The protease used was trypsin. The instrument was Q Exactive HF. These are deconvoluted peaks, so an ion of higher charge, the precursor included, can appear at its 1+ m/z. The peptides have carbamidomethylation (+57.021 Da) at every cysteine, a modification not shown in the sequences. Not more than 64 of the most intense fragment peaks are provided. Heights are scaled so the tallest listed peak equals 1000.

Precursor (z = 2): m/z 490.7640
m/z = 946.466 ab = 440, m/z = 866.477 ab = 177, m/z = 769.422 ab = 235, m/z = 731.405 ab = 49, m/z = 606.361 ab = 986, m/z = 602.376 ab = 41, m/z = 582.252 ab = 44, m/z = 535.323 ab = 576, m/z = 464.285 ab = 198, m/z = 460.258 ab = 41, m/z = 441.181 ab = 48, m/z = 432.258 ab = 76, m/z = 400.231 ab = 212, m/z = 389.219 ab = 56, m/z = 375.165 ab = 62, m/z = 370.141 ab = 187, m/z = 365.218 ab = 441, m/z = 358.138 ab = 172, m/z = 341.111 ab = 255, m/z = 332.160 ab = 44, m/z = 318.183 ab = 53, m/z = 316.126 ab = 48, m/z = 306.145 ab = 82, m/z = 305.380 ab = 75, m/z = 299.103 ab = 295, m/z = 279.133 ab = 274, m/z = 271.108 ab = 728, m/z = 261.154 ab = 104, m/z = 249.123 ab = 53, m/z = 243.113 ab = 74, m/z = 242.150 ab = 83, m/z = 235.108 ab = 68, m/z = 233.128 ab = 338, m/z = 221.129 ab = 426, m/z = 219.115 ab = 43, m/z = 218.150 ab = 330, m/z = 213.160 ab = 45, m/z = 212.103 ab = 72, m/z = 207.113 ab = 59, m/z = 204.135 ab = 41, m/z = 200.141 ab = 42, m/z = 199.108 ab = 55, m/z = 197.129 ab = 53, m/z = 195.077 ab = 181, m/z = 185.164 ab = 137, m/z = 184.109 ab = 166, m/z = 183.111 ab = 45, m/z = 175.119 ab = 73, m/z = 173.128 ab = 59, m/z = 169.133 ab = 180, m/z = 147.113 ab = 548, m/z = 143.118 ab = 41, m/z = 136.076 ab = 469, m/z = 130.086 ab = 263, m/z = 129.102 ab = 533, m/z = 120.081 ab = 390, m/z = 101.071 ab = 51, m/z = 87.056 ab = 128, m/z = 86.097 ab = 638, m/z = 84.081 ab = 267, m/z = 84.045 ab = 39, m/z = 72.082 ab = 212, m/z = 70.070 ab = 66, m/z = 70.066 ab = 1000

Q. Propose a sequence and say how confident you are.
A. NPYAAVFAK
Certainty: 99%

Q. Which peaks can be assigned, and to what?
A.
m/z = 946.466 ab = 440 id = n/a, m/z = 866.477 ab = 177 id = y8, m/z = 769.422 ab = 235 id = y7, m/z = 731.405 ab = 49 id = n/a, m/z = 606.361 ab = 986 id = y6, m/z = 602.376 ab = 41 id = n/a, m/z = 582.252 ab = 44 id = n/a, m/z = 535.323 ab = 576 id = y5, m/z = 464.285 ab = 198 id = y4, m/z = 460.258 ab = 41 id = n/a, m/z = 441.181 ab = 48 id = n/a, m/z = 432.258 ab = 76 id = n/a, m/z = 400.231 ab = 212 id = n/a, m/z = 389.219 ab = 56 id = internal-AAVF, m/z = 375.165 ab = 62 id = b3, m/z = 370.141 ab = 187 id = n/a, m/z = 365.218 ab = 441 id = y3, m/z = 358.138 ab = 172 id = b3-NH3, m/z = 341.111 ab = 255 id = n/a, m/z = 332.160 ab = 44 id = internal-PYA, m/z = 318.183 ab = 53 id = internal-AVF, m/z = 316.126 ab = 48 id = n/a, m/z = 306.145 ab = 82 id = internal-YAA, m/z = 305.380 ab = 75 id = n/a, m/z = 299.103 ab = 295 id = n/a, m/z = 279.133 ab = 274 id = n/a, m/z = 271.108 ab = 728 id = n/a, m/z = 261.154 ab = 104 id = n/a, m/z = 249.123 ab = 53 id = n/a, m/z = 243.113 ab = 74 id = n/a, m/z = 242.150 ab = 83 id = internal-AAV, m/z = 235.108 ab = 68 id = internal-YA, m/z = 233.128 ab = 338 id = n/a, m/z = 221.129 ab = 426 id = n/a, m/z = 219.115 ab = 43 id = internal-FA, m/z = 218.150 ab = 330 id = y2, m/z = 213.160 ab = 45 id = n/a, m/z = 212.103 ab = 72 id = b2, m/z = 207.113 ab = 59 id = internal-YA-CO, m/z = 204.135 ab = 41 id = n/a, m/z = 200.141 ab = 42 id = y2-H2O, m/z = 199.108 ab = 55 id = n/a, m/z = 197.129 ab = 53 id = n/a, m/z = 195.077 ab = 181 id = b2-NH3, m/z = 185.164 ab = 137 id = n/a, m/z = 184.109 ab = 166 id = a2, m/z = 183.111 ab = 45 id = n/a, m/z = 175.119 ab = 73 id = n/a, m/z = 173.128 ab = 59 id = n/a, m/z = 169.133 ab = 180 id = n/a, m/z = 147.113 ab = 548 id = y1, m/z = 143.118 ab = 41 id = n/a, m/z = 136.076 ab = 469 id = imm Y, m/z = 130.086 ab = 263 id = y1-NH3, m/z = 129.102 ab = 533 id = y1-H2O, m/z = 120.081 ab = 390 id = imm F, m/z = 101.071 ab = 51 id = n/a, m/z = 87.056 ab = 128 id = a1, m/z = 86.097 ab = 638 id = n/a, m/z = 84.081 ab = 267 id = imm K-NH3, m/z = 84.045 ab = 39 id = n/a, m/z = 72.082 ab = 212 id = imm V, m/z = 70.070 ab = 66 id = n/a, m/z = 70.066 ab = 1000 id = imm P

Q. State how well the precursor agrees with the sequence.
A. Theoretical m/z 490.7636; mass error +0.7 ppm.

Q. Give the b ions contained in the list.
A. b2 and b3.

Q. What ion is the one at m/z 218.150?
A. m/z 218.150 is assigned as y2, that is, the last 2 residues (AK), charge 1+.

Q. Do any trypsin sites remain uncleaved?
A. Missed sites: 0.